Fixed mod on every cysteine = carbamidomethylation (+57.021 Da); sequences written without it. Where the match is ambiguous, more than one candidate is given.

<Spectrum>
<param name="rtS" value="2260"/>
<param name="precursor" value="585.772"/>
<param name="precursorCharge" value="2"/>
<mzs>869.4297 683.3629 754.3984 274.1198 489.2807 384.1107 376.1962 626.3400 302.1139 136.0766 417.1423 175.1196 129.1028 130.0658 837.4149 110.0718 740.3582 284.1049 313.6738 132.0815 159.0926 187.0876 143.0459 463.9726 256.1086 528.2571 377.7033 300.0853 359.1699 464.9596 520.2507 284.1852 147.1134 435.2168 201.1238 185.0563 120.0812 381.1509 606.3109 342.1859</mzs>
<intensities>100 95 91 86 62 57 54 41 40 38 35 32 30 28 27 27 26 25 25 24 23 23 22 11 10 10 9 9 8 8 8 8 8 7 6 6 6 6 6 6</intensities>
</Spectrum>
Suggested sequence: DWDAGHLSNR
Probability correct: 99%
Modified residues: none
Intensity explained: 69%
Protein match: PHD finger protein 1 (PHF1, O43189)
Measured neutral mass: 1169.529 Da
Residues the ladder does not order: S8-N9
Fragment annotation:
  869.4297 y8
  683.3629 y6
  754.3984 y7
  274.1198 a2
  489.2807 y4
  376.1962 y3
  626.3400 y5
  302.1139 b2
  417.1423 b3
  175.1196 y1
  110.0718 Imm-H
  284.1049 b2-H2O
  313.6738 y5^2+
  159.0926 Imm-W
  528.2571 y9^2+
  377.7033 y7^2+
  359.1699 y3-NH3
  435.2168 y8^2+
  201.1238 internal-LS
  381.1509 internal-DAGH
  342.1859 y6^2+

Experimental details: The origin of the sample is Homo sapiens. Method used for fragmentation: HCD.